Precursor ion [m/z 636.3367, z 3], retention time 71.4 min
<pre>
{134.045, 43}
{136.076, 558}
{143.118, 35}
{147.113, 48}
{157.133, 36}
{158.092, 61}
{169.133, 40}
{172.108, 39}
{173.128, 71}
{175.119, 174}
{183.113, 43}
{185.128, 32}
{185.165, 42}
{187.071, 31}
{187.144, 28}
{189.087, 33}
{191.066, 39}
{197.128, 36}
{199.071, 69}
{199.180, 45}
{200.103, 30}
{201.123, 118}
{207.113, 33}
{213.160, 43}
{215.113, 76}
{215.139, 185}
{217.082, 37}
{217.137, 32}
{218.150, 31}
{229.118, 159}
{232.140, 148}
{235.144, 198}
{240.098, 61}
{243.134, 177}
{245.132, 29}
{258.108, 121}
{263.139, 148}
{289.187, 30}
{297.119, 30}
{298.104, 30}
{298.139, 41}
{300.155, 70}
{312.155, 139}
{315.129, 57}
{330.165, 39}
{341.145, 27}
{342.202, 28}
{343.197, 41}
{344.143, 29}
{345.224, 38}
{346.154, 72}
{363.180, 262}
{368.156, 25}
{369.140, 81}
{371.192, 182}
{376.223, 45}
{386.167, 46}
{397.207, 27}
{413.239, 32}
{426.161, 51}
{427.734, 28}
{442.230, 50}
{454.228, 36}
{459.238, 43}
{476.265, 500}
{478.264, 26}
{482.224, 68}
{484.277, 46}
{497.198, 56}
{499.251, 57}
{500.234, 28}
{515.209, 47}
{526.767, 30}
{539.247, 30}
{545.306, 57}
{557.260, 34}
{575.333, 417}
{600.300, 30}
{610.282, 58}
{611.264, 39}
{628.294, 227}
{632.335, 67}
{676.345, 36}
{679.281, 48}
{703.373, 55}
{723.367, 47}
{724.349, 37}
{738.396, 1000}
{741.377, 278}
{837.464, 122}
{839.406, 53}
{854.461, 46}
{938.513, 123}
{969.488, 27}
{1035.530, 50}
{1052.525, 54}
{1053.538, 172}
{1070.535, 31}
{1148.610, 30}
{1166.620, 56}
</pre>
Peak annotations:
- 175.119: y1
- 232.140: y2
- 363.180: y3
- 476.265: y4
- 575.333: y5
- 738.396: y6
- 837.464: y7
- 938.513: y8
- 1053.538: y9
- 1166.620: y10
- 243.134: b2
- 371.192: b3
- 442.230: b4
- 557.260: b5
- 628.294: b6
- 741.377: b7
- 854.461: b8
- 969.488: b9
- 1070.535: b10
- 158.092: y1-NH3
- 215.113: y2-NH3
- 346.154: y3-NH3
- 459.238: y4-NH3
- 1035.530: y9-H2O
- 1148.610: y10-H2O
- 539.247: b5-H2O
- 610.282: b6-H2O
- 611.264: b6-NH3
- 723.367: b7-H2O
- 724.349: b7-NH3
- 1052.525: b10-H2O
- 215.139: a2
- 343.197: a3
- 600.300: a6
- 157.133: int. AI-CO
- 172.108: int. QA-CO
- 173.128: int. TV-CO
- 183.113: int. TV-H2O
- 185.128: int. AI
- 185.165: int. VL-CO
- 187.071: int. AD
- 189.087: int. DT-CO
- 199.071: int. DT-H2O
- 200.103: int. QA
- 201.123: int. TV
- 213.160: int. VL
- 217.082: int. DT
- 217.137: int. LM-CO
- 229.118: int. ID
- 235.144: int. VY-CO
- 240.098: int. EQ-H2O
- 245.132: int. LM
- 258.108: int. EQ
- 263.139: int. VY
- 300.155: int. DAI
- 312.155: int. IDT-H2O
- 315.129: int. QAD
- 330.165: int. IDT
- 342.202: int. IID
- 376.223: int. YVL
- 386.167: int. QADA
- 413.239: int. DAII
- 136.076: immonium Y
Rank 1: IEQADAIIDTVYVLMGR
Est. probability: 99%
Next best: nothing close
Molecular formula: C84H139N21O27S; Calculated mass: 1905.9870 Da; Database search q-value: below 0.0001; Taxon: Aliivibrio salmonicida; Measured neutral mass: 1905.988 Da; Order taken from the database: I1-E2

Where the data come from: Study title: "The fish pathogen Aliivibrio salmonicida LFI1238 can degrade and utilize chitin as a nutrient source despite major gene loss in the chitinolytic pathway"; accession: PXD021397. Sample origin: Aliivibrio salmonicida LFI1238. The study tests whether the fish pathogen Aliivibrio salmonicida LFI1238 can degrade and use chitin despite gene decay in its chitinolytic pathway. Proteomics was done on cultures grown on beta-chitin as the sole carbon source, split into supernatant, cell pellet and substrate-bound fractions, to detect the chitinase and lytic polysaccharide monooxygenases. Conditions of this sample: strain: LFI1238; medium: minimal medium with 1% beta-chitin as sole carbon source; time: mid-exponential phase. Peptides were generated by digestion with trypsin. Fragmentation: HCD; instrument: Q Exactive.